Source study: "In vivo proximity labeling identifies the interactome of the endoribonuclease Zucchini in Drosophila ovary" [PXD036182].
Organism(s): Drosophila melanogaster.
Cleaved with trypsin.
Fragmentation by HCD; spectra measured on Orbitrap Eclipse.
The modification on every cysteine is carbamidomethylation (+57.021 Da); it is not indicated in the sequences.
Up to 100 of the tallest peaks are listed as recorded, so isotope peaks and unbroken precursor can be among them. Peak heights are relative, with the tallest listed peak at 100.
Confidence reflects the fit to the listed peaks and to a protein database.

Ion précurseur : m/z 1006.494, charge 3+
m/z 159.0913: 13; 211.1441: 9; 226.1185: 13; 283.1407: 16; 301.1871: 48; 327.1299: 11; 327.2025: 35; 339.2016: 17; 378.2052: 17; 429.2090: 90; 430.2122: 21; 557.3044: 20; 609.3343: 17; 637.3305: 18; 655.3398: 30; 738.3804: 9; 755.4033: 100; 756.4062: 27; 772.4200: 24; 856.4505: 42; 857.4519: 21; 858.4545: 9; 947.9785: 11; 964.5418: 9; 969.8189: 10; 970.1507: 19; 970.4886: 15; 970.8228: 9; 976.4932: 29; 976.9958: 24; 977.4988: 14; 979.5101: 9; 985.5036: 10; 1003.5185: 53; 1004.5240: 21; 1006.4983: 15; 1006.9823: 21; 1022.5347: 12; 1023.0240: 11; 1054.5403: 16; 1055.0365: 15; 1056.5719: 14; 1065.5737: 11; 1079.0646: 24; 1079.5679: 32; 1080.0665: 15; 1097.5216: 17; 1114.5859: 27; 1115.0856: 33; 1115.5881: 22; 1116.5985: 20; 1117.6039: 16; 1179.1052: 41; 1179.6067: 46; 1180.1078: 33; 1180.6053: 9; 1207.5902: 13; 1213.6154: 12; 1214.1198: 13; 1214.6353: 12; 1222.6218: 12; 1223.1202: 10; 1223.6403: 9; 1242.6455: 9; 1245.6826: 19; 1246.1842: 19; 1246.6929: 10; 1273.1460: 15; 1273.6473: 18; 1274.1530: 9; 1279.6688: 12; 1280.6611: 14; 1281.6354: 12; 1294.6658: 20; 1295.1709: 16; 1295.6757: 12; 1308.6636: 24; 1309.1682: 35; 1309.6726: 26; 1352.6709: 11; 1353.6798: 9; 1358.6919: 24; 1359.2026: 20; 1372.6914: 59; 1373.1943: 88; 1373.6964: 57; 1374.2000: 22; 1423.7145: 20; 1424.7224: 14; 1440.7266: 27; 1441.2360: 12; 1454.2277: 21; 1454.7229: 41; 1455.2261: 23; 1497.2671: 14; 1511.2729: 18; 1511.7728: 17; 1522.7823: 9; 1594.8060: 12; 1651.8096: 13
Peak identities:
301.1871  y3 +PGK
1097.5216  y9
1281.6354  y11 +AL
1352.6709  y12 +A
1423.7145  y13 +A
1522.7823  y14 +V
947.9785  y18++
976.4932  y19++ +G
1054.5403  y21++ +GV
772.4200  y7-H2O
976.9958  y19++ isotope
977.4988  y19++ 2nd isotope
1055.0365  y21++ isotope
1353.6798  y12 isotope
1424.7224  y13 isotope
Proposed sequence: LDAGTFGTM[Oxidation]GVGPGFAVAAALFCRDFAPGK (90%)
Theoretical neutral mass: 3016.4575 Da | Matched intensity: 13% | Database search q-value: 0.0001 | Protein: 2-hydroxyacyl-CoA lyase (Hacl, Q7K3B7) | Position in protein: 408-437 | Organism: Drosophila melanogaster | Neutral mass: 3016.460 Da | Residues whose order the peaks leave open: L1-M9, G10-V11, P13-A16, A20-L21, F22-A27, P28-K30